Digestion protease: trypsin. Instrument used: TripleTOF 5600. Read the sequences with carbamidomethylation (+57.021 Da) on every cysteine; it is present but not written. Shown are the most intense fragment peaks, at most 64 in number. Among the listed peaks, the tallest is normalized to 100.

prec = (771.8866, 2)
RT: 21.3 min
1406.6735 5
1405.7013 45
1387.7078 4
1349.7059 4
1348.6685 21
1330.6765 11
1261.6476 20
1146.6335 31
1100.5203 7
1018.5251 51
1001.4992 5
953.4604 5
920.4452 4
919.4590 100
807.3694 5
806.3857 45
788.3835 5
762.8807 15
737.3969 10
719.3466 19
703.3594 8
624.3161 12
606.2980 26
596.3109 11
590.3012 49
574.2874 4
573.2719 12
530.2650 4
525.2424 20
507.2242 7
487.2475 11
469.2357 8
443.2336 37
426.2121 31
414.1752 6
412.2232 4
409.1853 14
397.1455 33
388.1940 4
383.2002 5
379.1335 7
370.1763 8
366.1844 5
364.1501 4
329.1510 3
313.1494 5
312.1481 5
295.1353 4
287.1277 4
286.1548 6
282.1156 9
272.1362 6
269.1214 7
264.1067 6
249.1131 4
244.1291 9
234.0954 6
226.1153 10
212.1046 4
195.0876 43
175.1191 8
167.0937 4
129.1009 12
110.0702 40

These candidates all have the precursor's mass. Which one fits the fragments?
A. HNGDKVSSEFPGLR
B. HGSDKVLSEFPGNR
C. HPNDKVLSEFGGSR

B

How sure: 0.99
What each peak is: y1 +R (175.12), y4 +PGN (443.23), y5 +F (590.30), y6 +E (719.35), y7 +S (806.39), y8 +L (919.46), y9 +V (1018.53), y10 +K (1146.63), y11 +D (1261.65), y12 +S (1348.67), y13 +G (1405.70), y13(2+) (703.36), b2 +HG (195.09), b3 +S (282.12), b4 +D (397.15), b5 +K (525.24), b6 +V (624.32), b7 +L (737.40), b9 +SE (953.46), b10 +F (1100.52), y2-17 (272.14), y3-17 (329.15), y4-17 (426.21), y5-17 (573.27), y7-18 (788.38), y9-17 (1001.50), y12-18 (1330.68), y13-18 (1387.71), b3-18 (264.11), b4-18 (379.13), b5-18 (507.22), b6-18 (606.30), a2 (167.09), a6 (596.31), precursor-18(2+) (762.88), int(DK) (244.13), int(PGN) (269.12), int(SEF) (364.15), H immonium (110.07)